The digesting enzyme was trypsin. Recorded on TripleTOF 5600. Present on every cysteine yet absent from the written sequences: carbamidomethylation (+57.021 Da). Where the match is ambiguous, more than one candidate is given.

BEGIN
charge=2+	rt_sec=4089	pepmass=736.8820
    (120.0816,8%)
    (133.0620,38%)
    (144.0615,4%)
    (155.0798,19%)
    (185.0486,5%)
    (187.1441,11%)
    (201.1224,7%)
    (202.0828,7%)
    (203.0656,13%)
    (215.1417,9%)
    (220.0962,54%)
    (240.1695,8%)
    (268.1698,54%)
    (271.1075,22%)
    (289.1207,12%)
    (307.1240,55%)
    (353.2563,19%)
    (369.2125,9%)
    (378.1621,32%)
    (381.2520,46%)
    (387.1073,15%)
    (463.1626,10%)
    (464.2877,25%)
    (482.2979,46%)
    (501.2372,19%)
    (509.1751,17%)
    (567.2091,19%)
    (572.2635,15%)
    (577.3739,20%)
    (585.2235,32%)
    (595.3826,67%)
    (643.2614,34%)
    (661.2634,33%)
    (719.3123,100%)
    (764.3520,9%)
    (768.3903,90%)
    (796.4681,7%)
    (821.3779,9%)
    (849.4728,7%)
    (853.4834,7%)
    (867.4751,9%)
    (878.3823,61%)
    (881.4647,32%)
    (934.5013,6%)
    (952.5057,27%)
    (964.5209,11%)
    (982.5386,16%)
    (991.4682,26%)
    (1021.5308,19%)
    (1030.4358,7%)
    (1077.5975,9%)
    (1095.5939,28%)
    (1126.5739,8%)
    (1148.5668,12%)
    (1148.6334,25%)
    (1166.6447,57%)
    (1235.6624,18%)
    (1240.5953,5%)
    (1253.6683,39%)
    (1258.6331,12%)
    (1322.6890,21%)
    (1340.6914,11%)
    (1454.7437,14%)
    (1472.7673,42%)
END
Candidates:
  TLPGLIGGSADLASSN: 0.99
Molecular formula: C62H105N17O24; Bonds covered: 12 of 15; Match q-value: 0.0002; Neutral mass: 1471.749 Da; Residues whose order the peaks leave open: T1-L2, P3-G4, A10-D11
What each peak is: y1 = 133.0620; a2 = 187.1441; y2-H2O = 202.0828; y2-NH3 = 203.0656; b2 = 215.1417; y2 = 220.0962; y3 = 307.1240; b4 = 369.2125; y4 = 378.1621; int LPGL = 381.2520; b5-H2O = 464.2877; b5 = 482.2979; b6-H2O = 577.3739; b6 = 595.3826; y8 = 764.3520; b9 = 796.4681; y9 = 821.3779; b10-H2O = 849.4728; y10 = 878.3823; b11-H2O = 964.5209; b11 = 982.5386; y11 = 991.4682; b12-H2O = 1077.5975; b12 = 1095.5939; b13-H2O = 1148.6334; b13 = 1166.6447; b14-H2O = 1235.6624; y14-H2O = 1240.5953; b14 = 1253.6683; y14 = 1258.6331; b15-H2O = 1322.6890; b15 = 1340.6914; p = 1472.7673